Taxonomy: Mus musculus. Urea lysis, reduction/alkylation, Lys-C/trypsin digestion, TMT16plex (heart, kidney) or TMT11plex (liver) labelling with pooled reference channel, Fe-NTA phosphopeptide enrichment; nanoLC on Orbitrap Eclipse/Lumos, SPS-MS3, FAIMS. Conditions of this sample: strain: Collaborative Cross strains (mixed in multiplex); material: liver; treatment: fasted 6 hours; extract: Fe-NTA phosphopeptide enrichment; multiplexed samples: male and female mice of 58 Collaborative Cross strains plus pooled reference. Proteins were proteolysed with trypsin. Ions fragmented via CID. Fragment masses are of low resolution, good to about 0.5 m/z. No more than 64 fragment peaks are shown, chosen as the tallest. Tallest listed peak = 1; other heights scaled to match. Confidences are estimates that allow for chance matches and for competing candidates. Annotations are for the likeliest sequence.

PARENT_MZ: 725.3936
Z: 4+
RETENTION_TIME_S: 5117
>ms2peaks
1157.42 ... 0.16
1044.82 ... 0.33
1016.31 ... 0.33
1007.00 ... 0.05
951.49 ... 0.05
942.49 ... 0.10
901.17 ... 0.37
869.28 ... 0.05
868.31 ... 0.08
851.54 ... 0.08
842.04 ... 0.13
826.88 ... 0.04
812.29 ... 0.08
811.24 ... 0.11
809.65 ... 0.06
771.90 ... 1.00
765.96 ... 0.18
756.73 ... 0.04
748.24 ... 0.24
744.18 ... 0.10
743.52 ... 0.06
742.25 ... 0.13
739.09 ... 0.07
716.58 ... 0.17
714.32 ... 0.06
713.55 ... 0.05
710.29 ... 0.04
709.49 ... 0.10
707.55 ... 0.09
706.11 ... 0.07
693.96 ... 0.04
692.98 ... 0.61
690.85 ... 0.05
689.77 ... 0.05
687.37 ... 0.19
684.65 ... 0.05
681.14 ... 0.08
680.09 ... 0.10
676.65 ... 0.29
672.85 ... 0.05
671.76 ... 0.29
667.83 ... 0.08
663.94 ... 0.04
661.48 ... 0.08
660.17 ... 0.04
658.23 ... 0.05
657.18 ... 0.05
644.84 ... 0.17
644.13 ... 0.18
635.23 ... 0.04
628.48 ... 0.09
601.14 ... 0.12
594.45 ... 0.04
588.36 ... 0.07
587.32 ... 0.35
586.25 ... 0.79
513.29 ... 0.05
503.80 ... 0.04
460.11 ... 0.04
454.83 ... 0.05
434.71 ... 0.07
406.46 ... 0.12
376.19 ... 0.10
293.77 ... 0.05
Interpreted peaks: y1 +K[+229.1629] 376.19, y3 +PI 586.25, y3(2+) 293.77, y4 +A 657.18, y5 +G 714.32, y6 +P 811.24, y6(2+) 406.46, y7 +G 868.31, y7(2+) 434.71, b10(2+) 644.13, b11(2+) +A 680.09, b12(2+) +Q 744.18, b15(2+) +SQV 901.17, b16(2+) +T 951.49, b17(2+) +E 1016.31, b18(2+) +G 1044.82, b7-H3PO4(2+) 454.83, b16-H2O(2+) 942.49, b9-NH3 or b21(2+) 1157.42, y3 13C 587.32, y7 13C 869.28
Proposed peptide: [+229.1629]-SPRPTS[+79.9663]APAIAQSQVTEGPGAPIK[+229.1629]
P(correct): 45%
Lower-ranked matches: [+229.1629]-S[+79.9663]PRPTSAPAIAQSQVTEGPGAPIK[+229.1629] 40%; [+229.1629]-SPRPT[+79.9663]SAPAIAQSQVTEGPGAPIK[+229.1629] 15%
Source protein: Protein 4.1 (Epb41, P48193)
Species: Mus musculus
Measured neutral mass: 2897.545 Da